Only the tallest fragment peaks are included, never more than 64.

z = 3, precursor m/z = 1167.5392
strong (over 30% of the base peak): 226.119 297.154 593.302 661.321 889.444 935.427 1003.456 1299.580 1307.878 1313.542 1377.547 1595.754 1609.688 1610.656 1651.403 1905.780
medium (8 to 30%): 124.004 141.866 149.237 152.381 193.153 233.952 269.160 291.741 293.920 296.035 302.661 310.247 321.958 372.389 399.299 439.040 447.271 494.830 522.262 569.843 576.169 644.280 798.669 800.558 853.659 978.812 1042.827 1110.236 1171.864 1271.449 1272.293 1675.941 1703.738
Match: IYQAGGAPGGMPGAAPGAAPGAAPGAAPGGDNGPEVEEVD 0.60
What each peak is: {"y13": 1313.542, "y17": 1609.688, "b7": 661.321, "b11": 1003.456, "b19": 1595.754, "internal GAP": 226.119, "internal PGAA": 297.154}

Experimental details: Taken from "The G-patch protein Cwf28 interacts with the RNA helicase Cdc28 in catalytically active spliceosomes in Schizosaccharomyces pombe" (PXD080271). The biological source of the sample is Schizosaccharomyces pombe. The study asks which proteins associate with the essential fission yeast G-patch protein Cwf28, to place it within the spliceosome. Native Cwf28-containing complexes were isolated by tandem affinity purification from a TAP-tagged strain and identified by LC-MS/MS. Two biological replicates were each measured in technical duplicate, with no control pulldown. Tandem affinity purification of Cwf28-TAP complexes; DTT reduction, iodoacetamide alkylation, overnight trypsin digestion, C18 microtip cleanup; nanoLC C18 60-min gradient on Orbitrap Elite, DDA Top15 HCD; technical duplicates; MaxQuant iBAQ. Digest: trypsin. Instrument and fragmentation method: LTQ Orbitrap Elite, HCD.